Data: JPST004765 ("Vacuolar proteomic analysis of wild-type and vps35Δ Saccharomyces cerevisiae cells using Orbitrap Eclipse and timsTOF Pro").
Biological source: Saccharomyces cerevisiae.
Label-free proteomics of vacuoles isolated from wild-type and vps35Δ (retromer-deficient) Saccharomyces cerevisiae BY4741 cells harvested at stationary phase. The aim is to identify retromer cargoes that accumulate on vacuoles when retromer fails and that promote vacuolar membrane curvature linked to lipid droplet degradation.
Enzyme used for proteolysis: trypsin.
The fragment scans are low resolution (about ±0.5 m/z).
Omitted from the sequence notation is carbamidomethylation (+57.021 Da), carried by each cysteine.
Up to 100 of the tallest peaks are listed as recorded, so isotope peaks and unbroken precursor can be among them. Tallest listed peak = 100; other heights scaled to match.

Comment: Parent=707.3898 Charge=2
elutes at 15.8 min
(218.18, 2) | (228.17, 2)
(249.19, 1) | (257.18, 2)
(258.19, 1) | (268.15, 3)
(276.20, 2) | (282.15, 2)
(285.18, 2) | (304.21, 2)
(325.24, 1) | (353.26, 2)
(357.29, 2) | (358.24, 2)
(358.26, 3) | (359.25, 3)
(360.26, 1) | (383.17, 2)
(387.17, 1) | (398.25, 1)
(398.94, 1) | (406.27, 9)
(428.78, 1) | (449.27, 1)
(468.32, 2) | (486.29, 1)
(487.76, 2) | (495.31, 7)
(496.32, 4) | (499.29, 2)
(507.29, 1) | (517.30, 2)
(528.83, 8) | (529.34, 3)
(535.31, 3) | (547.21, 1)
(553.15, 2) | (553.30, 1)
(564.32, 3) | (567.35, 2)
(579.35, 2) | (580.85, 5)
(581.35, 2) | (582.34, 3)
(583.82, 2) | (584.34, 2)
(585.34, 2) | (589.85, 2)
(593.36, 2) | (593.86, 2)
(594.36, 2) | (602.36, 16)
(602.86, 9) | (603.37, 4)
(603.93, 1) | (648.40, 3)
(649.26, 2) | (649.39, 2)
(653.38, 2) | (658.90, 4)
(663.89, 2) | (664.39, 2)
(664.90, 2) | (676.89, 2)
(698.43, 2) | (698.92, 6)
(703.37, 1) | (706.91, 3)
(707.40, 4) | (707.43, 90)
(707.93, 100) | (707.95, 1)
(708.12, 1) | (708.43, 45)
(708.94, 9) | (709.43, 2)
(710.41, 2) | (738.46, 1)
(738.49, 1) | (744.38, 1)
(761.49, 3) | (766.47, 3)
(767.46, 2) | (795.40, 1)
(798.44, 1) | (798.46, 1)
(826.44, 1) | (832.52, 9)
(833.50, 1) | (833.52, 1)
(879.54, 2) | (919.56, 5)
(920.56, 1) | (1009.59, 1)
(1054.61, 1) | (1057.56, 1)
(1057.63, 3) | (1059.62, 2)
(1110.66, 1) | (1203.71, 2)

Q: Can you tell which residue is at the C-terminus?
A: Lysine, i.e. K.

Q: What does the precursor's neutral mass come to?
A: Result 1412.765 Da; calc: (m/z − 1.00728) × 2.

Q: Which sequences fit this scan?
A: PLFHSAILETSAK - 99%

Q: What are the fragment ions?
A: 218.18 [y2+]; 358.26 [b3+]; 406.27 [y4+]; 495.31 [b4+]; 517.30 [y5-H2O+]; 528.83 [y10++]; 535.31 [y5+]; 564.32 [b5-H2O+]; 582.34 [b5+]; 602.36 [y11++]; 648.40 [y6+]; 653.38 [b6+]; 658.90 [y12++]; 698.43 [parent-H2O++]; 738.46 [a7+]; 761.49 [y7+]; 766.47 [b7+]; 832.52 [y8+]; 833.50 [y8+ isotope]; 879.54 [b8+]; 919.56 [y9+]; 920.56 [y9+ isotope]; 1203.71 [y11+]

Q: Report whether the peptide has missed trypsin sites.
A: None present.

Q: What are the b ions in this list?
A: b3, b4, b5, b6, b7 and b8.